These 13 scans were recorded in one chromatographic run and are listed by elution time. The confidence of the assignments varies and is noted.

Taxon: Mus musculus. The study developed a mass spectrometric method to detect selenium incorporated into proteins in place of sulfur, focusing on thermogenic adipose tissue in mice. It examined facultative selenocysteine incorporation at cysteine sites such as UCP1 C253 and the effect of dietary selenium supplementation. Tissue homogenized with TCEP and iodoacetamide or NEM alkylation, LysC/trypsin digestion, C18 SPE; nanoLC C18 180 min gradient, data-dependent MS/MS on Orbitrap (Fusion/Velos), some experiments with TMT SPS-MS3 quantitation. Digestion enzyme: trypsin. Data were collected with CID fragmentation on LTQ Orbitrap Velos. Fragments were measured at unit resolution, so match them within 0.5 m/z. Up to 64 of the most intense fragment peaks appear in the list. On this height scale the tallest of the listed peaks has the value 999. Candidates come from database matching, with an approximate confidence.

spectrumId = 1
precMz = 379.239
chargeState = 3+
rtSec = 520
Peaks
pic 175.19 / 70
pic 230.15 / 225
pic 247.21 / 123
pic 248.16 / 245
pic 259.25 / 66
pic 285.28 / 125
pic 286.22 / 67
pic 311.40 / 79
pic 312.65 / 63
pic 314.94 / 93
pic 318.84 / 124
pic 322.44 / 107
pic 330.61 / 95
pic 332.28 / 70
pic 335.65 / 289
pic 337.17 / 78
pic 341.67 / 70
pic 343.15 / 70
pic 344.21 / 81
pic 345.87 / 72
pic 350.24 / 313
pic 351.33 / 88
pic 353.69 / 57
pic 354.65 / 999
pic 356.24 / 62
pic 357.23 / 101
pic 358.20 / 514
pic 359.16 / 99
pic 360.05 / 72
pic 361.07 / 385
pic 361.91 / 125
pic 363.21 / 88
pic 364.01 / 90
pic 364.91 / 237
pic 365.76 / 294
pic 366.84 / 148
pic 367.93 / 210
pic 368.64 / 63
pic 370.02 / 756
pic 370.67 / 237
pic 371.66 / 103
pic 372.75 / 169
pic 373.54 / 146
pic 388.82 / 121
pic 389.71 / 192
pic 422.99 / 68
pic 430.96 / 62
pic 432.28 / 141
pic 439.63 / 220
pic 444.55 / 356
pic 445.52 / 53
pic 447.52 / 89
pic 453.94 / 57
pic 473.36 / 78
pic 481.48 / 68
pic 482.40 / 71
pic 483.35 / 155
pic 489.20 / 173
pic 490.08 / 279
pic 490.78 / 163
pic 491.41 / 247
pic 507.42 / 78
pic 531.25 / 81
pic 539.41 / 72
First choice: none found

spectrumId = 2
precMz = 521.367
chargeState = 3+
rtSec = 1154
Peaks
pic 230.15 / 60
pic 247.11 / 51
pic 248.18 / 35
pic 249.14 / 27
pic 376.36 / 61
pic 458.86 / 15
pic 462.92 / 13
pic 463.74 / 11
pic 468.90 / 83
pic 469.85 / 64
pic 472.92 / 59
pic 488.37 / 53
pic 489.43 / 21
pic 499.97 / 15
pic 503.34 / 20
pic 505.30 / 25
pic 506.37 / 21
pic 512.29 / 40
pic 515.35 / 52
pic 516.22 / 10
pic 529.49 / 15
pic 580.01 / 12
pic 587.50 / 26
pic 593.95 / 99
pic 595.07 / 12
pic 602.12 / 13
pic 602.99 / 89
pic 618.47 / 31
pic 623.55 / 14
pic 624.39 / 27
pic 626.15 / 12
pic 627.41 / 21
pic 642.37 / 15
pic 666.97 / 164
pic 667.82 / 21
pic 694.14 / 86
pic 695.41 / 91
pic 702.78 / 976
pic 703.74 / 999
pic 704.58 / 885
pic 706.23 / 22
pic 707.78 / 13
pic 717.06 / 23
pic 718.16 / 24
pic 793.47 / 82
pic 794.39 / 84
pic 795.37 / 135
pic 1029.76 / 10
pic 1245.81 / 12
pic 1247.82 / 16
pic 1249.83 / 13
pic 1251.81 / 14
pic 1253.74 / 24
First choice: no peptide assigned

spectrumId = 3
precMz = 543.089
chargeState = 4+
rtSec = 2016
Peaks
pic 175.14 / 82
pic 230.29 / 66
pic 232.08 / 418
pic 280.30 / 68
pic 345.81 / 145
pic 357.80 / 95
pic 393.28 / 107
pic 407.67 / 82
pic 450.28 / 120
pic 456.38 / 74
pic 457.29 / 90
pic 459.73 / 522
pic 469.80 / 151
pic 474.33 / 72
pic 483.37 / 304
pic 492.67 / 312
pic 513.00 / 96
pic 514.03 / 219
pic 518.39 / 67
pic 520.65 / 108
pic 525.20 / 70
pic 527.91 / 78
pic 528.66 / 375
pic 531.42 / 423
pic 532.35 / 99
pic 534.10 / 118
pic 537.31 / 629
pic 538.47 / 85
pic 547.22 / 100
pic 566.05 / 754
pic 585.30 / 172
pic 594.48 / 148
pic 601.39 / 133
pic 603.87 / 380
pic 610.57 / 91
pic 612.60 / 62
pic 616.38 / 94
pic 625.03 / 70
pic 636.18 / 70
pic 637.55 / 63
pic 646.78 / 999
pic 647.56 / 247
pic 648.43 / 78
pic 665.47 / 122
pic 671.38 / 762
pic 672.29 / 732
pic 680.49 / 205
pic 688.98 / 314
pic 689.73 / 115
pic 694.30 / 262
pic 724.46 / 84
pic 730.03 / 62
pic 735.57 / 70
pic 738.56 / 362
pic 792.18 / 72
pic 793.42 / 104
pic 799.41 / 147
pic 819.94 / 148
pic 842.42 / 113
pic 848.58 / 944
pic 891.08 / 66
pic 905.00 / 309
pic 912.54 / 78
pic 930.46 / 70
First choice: none found

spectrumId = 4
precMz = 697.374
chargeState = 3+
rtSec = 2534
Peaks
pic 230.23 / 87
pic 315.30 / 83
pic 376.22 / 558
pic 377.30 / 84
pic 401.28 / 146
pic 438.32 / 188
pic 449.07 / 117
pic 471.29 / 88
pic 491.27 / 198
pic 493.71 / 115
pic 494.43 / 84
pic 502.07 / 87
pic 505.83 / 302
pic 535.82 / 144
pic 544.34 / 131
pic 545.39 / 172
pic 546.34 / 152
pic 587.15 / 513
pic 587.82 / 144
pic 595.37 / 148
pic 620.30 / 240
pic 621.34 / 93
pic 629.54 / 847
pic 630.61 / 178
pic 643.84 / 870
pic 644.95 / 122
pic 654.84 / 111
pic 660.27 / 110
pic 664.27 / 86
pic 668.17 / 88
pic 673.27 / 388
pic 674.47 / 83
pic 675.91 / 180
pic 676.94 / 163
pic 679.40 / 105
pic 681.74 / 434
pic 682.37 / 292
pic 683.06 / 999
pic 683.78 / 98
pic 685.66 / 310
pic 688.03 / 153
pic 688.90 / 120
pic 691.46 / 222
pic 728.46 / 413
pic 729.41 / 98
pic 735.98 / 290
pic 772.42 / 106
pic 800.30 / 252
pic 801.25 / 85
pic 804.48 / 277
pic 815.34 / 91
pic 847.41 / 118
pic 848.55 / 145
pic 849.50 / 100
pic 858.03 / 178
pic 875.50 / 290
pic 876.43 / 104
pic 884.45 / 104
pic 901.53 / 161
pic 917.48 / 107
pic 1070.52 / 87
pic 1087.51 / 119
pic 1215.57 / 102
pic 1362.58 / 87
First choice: [+229.1629]-C[+125.0477]SASGHLYILAEDK[+229.1629]
Probability: 98%
Other possibilities: nothing close
Monoisotopic mass: 2089.0920 Da
Matched intensity: 31%
Annotation: 376.22 y1 | 491.27 y2 | 620.30 y3 | 804.48 y5 | 917.48 y6 | 505.83 b7^2 | 587.15 b8^2 | 643.84 b9^2 | 735.98 b11^2 | 800.30 b12^2 | 858.03 b13^2 | 545.39 b2 or y13^3 | 377.30 y1 iso1 | 621.34 y3 iso1

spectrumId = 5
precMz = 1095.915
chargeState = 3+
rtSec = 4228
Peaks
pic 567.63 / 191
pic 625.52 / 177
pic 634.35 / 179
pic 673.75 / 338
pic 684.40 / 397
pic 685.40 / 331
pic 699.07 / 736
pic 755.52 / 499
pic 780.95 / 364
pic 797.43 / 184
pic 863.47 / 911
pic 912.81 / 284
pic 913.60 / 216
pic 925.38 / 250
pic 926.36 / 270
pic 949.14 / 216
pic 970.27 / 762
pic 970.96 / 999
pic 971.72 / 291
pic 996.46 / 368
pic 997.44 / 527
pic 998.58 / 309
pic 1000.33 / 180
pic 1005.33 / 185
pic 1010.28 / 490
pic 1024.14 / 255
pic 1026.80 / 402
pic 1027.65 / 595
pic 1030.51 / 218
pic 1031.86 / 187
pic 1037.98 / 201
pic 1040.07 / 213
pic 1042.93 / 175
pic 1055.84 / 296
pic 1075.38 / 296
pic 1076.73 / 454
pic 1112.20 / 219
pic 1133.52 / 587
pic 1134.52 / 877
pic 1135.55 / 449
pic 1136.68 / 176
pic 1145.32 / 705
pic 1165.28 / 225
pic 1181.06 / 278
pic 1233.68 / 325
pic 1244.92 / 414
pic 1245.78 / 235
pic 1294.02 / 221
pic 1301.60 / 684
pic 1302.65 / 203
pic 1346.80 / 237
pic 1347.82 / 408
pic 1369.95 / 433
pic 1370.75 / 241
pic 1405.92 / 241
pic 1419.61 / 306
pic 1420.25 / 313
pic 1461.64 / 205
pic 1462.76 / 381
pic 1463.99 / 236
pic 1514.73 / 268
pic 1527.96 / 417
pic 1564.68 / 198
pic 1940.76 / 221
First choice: [+229.1629]-SEFSAPVSTVLNFSLC[+125.0477]DK[+229.1629]AFWTPR
Probability: 40%
Other possibilities: nothing close
Annotation: 1134.52 y7 | 625.52 y8^2 | 912.81 y12^2 | 970.27 y13^2 | 1026.80 y14^2 | 1461.64 b12 | 1076.73 b17^2 | 1010.28 b16-18^2

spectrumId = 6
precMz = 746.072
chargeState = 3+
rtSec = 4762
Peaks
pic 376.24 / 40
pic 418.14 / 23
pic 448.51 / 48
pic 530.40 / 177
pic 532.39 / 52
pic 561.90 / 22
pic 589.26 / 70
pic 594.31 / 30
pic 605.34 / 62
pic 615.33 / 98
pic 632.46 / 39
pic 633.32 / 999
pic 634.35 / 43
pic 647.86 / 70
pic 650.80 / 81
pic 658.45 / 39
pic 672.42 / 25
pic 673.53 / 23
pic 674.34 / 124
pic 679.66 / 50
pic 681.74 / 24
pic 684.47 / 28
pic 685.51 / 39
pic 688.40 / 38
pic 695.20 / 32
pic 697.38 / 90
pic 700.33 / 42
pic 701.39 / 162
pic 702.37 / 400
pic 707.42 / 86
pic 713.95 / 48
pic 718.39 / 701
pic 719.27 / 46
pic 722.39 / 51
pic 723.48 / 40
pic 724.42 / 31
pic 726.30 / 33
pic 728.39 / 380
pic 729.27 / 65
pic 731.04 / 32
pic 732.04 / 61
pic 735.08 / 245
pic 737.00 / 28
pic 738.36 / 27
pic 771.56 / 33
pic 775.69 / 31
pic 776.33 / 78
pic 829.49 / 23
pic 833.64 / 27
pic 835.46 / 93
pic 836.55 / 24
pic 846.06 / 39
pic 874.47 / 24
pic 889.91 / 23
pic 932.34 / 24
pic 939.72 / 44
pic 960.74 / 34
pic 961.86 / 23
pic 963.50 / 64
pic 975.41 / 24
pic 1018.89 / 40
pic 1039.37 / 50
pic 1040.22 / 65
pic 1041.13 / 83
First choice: none found

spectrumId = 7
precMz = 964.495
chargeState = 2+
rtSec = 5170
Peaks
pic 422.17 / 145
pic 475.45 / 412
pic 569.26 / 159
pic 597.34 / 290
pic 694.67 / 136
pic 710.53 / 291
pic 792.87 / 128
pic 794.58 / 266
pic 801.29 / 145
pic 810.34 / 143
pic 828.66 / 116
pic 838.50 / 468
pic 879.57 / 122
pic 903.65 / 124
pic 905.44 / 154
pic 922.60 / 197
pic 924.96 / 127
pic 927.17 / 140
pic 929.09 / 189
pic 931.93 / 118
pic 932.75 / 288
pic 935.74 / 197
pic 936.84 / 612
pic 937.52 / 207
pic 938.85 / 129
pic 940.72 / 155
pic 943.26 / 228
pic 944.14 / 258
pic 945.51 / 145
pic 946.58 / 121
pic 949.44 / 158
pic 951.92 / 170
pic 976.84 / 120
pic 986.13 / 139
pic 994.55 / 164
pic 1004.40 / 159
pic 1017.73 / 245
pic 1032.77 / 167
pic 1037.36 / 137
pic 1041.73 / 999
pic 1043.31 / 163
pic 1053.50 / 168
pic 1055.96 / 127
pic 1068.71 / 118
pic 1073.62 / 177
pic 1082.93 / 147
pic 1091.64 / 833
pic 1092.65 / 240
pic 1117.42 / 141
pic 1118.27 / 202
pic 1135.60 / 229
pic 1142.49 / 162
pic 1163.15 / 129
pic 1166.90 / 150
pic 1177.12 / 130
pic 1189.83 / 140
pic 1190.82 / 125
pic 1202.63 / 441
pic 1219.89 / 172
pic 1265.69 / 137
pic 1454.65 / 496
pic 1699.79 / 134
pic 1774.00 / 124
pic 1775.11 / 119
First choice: not identified

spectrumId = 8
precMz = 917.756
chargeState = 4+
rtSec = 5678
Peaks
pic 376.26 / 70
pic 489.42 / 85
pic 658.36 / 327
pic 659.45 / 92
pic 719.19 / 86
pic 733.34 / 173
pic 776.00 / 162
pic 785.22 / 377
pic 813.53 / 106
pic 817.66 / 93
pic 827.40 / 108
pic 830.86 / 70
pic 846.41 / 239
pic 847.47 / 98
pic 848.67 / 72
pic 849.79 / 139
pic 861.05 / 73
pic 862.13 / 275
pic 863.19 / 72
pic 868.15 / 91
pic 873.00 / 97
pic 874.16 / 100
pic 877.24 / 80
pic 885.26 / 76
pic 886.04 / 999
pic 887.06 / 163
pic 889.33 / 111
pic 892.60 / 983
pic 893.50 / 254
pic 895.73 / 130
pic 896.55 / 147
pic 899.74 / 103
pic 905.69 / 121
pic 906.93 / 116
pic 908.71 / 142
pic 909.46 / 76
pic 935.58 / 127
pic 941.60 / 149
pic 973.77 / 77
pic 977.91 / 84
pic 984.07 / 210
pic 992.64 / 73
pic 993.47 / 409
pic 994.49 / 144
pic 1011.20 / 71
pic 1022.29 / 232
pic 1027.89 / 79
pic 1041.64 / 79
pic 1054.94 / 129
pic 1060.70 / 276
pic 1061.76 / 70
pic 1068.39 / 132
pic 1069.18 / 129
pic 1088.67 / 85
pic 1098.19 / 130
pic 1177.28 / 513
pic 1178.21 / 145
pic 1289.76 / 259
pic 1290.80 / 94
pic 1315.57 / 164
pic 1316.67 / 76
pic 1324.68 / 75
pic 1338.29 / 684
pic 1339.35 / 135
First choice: no reliable match

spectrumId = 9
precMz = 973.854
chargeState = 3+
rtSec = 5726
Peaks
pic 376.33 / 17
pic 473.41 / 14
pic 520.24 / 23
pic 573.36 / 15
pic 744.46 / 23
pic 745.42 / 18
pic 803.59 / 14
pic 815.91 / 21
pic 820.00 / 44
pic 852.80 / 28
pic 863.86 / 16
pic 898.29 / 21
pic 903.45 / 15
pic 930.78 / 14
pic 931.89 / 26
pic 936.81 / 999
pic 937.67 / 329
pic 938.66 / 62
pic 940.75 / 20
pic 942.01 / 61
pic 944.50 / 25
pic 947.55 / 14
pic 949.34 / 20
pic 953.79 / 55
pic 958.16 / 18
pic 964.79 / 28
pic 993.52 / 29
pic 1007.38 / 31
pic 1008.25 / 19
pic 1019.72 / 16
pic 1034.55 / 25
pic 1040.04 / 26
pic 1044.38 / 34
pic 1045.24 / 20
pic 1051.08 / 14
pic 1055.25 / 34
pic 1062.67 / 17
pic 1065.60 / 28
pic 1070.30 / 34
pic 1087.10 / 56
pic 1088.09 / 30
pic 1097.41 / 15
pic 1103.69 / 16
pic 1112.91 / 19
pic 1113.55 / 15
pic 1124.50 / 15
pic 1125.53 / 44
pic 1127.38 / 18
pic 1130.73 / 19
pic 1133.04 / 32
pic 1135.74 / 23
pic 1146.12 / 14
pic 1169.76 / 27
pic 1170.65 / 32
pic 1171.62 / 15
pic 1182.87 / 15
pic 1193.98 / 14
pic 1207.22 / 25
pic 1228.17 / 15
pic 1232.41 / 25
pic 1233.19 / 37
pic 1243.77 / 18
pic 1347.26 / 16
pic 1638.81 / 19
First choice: none found

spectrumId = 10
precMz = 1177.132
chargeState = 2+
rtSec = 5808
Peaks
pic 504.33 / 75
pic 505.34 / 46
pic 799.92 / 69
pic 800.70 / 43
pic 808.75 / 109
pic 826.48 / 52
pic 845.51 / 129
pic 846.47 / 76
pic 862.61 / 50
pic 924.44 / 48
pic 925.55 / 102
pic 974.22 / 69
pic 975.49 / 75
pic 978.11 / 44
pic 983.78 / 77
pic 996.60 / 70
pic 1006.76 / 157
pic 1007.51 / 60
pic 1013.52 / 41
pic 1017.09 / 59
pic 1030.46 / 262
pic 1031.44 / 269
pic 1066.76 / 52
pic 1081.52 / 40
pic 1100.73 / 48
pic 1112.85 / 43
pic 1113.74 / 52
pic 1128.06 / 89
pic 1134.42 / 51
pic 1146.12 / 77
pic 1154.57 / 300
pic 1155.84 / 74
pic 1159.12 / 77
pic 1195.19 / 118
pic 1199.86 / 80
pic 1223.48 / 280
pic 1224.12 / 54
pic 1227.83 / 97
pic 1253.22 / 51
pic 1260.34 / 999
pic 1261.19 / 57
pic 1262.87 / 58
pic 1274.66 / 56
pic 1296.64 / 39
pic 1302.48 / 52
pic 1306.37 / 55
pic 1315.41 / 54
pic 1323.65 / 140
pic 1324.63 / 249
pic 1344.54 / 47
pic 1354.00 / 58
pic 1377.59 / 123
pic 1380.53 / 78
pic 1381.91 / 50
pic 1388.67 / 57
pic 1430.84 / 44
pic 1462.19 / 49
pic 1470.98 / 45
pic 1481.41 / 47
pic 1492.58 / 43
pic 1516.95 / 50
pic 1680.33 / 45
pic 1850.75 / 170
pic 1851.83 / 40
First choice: no reliable match

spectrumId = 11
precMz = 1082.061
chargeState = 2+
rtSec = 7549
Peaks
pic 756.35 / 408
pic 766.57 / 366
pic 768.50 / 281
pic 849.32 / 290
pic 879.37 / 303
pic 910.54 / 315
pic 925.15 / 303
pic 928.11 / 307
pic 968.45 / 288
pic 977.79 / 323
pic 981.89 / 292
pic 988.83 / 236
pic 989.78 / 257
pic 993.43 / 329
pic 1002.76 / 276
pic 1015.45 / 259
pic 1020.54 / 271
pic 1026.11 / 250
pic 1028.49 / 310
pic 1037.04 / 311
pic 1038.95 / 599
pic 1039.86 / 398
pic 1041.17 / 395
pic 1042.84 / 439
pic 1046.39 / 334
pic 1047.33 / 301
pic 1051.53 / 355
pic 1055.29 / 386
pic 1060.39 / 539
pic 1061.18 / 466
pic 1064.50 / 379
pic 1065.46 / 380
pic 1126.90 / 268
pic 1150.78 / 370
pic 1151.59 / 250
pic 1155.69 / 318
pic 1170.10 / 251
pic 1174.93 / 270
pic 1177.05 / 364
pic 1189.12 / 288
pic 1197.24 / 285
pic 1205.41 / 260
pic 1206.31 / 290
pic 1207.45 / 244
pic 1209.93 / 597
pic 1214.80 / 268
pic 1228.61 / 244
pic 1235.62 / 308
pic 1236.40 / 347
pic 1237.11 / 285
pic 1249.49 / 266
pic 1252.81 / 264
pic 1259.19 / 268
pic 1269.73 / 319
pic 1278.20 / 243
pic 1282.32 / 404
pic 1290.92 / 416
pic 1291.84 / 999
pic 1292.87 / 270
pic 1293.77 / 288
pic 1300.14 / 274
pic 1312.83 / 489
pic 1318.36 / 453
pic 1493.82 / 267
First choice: unidentified

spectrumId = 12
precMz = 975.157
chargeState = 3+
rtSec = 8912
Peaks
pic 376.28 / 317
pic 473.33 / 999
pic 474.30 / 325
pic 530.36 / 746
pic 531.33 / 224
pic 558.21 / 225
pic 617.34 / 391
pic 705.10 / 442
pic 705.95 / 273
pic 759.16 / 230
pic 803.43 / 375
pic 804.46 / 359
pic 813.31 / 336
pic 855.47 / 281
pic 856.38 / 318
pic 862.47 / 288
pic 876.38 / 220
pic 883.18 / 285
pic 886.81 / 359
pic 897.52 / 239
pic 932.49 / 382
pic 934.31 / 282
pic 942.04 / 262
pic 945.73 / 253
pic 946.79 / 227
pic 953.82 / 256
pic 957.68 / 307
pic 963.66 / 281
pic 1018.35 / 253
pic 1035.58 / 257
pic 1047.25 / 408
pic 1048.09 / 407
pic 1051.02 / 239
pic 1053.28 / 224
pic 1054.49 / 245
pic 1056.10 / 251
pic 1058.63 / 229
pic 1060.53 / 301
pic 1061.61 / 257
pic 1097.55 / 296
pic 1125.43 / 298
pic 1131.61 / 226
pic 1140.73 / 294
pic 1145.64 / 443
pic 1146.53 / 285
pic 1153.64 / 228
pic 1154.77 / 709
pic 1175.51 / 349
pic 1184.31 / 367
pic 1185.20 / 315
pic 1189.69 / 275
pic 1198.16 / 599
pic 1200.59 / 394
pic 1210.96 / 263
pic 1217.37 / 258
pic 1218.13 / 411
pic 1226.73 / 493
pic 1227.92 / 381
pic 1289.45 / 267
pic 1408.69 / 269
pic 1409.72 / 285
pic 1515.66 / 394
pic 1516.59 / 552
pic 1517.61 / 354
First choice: [+229.1629]-ANLSSDEDGSSDDEPDGGGK[+229.1629]K[+229.1629]R
Probability: 40%
Other possibilities: nothing close
Annotation: 1060.53 y6 | 1175.51 y7 | 1516.59 y10 | 759.16 y10^2 | 1054.49 y16^2 | 1018.35 b19^2 | 1189.69 y19-18^2 | 1517.61 y10 iso1

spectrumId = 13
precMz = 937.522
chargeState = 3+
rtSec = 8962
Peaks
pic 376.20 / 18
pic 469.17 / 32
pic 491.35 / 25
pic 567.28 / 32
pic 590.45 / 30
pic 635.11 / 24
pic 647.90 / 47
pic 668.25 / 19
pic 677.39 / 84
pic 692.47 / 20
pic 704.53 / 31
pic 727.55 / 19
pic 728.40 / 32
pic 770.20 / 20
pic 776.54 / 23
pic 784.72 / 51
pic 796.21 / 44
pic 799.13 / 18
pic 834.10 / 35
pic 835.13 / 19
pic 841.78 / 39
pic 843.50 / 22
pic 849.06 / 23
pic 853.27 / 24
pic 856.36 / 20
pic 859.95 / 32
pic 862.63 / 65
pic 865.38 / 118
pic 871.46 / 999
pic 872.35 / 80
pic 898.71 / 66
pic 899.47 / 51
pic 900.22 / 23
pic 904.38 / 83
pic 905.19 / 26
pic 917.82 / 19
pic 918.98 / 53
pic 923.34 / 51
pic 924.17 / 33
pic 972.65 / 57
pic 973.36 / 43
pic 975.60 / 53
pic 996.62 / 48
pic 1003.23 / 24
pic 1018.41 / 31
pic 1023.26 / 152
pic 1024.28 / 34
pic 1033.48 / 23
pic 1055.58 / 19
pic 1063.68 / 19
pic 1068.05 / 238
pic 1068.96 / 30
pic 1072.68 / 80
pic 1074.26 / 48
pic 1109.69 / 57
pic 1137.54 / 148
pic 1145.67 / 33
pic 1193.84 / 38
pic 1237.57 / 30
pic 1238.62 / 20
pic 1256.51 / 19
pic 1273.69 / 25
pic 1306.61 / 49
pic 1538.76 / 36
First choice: none found